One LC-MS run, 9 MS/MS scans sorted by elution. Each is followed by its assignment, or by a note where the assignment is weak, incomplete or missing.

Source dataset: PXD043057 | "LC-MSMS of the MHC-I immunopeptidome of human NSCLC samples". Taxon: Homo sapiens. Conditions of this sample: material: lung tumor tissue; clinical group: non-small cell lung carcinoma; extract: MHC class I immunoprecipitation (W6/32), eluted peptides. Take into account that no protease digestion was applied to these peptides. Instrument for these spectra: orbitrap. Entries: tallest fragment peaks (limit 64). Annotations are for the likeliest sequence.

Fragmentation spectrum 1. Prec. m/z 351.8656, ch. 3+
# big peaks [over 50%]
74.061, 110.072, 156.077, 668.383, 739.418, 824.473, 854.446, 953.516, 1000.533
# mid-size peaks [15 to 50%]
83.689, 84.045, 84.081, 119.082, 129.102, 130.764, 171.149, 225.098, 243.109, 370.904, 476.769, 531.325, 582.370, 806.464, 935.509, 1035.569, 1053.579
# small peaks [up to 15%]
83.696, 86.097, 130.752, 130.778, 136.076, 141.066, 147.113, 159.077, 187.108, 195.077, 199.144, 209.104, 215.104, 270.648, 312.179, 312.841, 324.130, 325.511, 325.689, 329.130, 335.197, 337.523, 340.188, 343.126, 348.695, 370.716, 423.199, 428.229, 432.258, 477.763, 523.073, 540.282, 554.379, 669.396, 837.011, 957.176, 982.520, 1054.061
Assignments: -
Candidate peptides: no peptide assigned

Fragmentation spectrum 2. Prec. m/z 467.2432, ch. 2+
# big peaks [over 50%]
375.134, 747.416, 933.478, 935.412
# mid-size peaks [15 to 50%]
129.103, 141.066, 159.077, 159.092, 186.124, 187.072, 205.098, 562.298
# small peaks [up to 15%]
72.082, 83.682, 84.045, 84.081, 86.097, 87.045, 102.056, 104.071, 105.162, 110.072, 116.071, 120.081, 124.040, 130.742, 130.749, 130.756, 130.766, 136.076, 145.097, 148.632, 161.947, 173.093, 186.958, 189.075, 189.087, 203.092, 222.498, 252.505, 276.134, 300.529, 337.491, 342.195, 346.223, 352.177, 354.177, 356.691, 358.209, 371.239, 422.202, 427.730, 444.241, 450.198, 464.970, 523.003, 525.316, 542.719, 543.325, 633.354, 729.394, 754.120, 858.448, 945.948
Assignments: 205.10 is y1 | 276.13 is y2 | 562.30 is y5 | 747.42 is y7 | 187.07 is b2 | 729.39 is b8 | 858.45 is y8-H2O | 354.18 is b4-H2O | 159.08 is a2 | 933.48 is prec | 358.21 is int(GKTA) | 371.24 is int(GKGK) | 84.05 is E-H2O immonium | 84.08 is K-NH3 immonium | 102.06 is E immonium | 159.09 is W immonium
Candidate peptides:
1. GEGKGKTAW 55%

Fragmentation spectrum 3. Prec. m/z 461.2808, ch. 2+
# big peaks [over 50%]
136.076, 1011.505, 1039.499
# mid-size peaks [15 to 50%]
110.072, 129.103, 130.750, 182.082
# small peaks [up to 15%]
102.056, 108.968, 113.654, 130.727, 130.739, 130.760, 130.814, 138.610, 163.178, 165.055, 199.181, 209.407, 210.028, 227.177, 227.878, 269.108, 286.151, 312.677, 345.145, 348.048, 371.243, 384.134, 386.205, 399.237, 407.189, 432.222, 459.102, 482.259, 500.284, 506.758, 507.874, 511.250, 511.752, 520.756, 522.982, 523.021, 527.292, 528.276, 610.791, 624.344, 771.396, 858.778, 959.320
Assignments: -
Candidate peptides: unknown

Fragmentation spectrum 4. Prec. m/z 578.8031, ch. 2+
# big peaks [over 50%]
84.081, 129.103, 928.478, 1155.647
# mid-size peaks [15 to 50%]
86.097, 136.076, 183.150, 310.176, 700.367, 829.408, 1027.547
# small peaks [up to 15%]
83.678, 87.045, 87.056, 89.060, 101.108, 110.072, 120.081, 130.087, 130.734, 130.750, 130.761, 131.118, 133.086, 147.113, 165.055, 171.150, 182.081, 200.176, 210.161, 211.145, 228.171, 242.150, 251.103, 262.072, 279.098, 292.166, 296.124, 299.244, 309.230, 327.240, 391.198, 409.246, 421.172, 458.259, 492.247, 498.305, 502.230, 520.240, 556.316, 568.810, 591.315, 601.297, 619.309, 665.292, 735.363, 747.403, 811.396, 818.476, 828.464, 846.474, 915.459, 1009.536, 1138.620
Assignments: -
Candidate peptides: unidentified
Seems to contain ions of: KVVEGSFVYK [z=2] - 147.11 is y1 | 228.17 is b2 | 310.18 is y2 | 327.24 is b3 | 409.25 is y3 | 556.32 is y4 | 700.37 is y6 | 747.40 is b7 | 829.41 is y7 | 846.47 is b8 | 928.48 is y8 | 1009.54 is b9 | 1027.55 is y9

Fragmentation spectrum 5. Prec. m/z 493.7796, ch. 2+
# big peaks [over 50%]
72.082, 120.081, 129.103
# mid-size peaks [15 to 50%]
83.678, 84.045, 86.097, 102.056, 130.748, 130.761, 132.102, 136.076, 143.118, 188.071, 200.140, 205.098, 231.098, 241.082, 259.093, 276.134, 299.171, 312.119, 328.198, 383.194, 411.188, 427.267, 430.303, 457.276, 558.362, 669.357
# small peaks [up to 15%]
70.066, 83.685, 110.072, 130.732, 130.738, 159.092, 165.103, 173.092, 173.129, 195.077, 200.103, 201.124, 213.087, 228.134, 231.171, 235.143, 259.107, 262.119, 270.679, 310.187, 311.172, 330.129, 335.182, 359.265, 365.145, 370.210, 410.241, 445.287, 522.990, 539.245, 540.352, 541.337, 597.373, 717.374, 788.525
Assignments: 132.10 is y1 | 231.17 is y2 | 359.27 is y3 | 430.30 is y4 | 558.36 is y5 | 259.09 is b2 | 330.13 is b3 | 541.34 is y5-NH3 | 241.08 is b2-H2O | 312.12 is b3-H2O | 411.19 is b4-H2O | 539.25 is b5-H2O | 102.06 is a1 | 231.10 is a2 | 299.17 is int(AVQ) | 328.20 is int(QAK) | 370.21 is int(AVQA) | 427.27 is int(VQAK) | 72.08 is V immonium | 84.05 is E-H2O immonium | 86.10 is L/I immonium
Candidate peptides:
1. EEAVQAKVL 99%
Modified residues: none
Elemental formula: C43H75N11O15
Calculated monoisotopic mass: 985.5444 Da
Matched intensity: 42%
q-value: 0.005
Source protein: Lysine-specific demethylase 2A (KDM2A, Q9Y2K7)

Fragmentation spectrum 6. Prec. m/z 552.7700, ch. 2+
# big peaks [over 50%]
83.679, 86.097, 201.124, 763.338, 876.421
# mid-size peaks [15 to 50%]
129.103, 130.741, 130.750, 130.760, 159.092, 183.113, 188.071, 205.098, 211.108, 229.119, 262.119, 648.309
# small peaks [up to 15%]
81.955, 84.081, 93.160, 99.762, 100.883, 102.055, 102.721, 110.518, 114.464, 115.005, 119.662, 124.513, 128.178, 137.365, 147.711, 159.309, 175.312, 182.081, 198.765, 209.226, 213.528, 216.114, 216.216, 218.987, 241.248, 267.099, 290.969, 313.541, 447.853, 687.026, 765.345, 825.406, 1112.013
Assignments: 205.10 is y1 | 262.12 is y2 | 648.31 is y6 | 763.34 is y7 | 876.42 is y8 | 229.12 is b2 | 211.11 is b2-H2O | 825.41 is b8-H2O | 102.06 is a1 | 201.12 is a2 | 84.08 is K-NH3 immonium | 86.10 is L/I immonium | 159.09 is W immonium
Candidate peptides:
1. EVIDKNSGGW 95%
Modified residues: none
Elemental formula: C48H73N13O17
Calculated monoisotopic mass: 1103.5247 Da
Matched intensity: 55%
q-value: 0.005
Source protein: SH3 and PX domain-containing protein 2A (SH3PXD2A, Q5TCZ1)

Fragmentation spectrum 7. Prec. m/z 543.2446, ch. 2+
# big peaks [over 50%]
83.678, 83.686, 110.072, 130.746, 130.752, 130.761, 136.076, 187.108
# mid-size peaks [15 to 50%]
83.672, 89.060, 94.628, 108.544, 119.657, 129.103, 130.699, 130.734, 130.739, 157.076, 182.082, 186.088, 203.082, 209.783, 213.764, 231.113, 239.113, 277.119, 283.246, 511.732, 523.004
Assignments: -
Candidate peptides: none found

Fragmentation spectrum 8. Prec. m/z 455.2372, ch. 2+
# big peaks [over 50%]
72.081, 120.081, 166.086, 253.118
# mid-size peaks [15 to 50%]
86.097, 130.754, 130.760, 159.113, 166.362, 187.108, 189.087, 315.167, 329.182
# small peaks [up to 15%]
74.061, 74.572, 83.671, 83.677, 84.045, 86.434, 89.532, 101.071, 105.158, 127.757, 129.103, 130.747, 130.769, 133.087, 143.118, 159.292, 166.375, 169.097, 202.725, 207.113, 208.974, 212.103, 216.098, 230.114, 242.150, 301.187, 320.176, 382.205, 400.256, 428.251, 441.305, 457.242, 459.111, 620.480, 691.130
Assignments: -
Candidate peptides: unknown

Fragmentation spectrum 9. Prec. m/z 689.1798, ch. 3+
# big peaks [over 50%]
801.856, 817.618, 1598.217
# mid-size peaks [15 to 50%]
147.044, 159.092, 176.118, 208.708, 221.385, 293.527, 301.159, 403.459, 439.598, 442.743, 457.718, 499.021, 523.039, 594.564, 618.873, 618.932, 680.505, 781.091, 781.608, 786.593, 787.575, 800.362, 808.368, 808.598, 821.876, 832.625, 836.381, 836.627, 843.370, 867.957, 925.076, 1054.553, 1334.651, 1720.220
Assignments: -
Candidate peptides: unassigned